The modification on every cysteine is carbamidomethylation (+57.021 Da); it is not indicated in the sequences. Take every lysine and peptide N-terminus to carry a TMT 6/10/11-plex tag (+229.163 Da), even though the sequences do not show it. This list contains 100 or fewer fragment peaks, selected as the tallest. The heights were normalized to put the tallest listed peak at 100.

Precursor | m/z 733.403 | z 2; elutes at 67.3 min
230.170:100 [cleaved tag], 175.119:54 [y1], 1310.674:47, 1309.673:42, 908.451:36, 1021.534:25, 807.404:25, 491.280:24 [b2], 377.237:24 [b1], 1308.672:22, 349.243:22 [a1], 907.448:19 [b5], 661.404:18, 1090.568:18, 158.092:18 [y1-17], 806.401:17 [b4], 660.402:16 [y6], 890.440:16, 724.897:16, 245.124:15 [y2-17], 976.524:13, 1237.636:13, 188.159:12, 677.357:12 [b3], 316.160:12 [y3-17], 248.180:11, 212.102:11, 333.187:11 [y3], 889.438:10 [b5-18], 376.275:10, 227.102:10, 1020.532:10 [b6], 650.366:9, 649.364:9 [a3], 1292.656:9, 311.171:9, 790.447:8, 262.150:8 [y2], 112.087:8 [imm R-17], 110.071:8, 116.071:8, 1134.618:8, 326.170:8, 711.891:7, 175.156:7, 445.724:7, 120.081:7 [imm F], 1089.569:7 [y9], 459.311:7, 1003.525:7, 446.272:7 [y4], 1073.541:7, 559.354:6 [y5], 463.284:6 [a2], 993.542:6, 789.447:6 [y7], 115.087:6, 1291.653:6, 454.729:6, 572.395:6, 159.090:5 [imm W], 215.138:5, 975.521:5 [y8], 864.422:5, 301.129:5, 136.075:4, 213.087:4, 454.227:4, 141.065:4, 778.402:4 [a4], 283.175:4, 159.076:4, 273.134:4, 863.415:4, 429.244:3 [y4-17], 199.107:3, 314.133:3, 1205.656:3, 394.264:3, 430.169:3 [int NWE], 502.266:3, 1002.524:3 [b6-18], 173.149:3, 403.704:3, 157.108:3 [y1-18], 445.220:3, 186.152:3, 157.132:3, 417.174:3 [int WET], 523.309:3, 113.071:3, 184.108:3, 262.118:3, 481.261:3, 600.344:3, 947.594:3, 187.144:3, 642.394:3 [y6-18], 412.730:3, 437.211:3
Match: FNWETLIASR
Conf.: secure, 99%
Next best: none
Modifications: only the fixed ones; Molecular formula: C65[13C]4H105N16[15N]O18; Calculated monoisotopic mass: 1464.7928 Da; Bonds covered: 9 of 9; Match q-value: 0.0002; Stretches of unproven order: none

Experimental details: The peptides result from digestion with trypsin.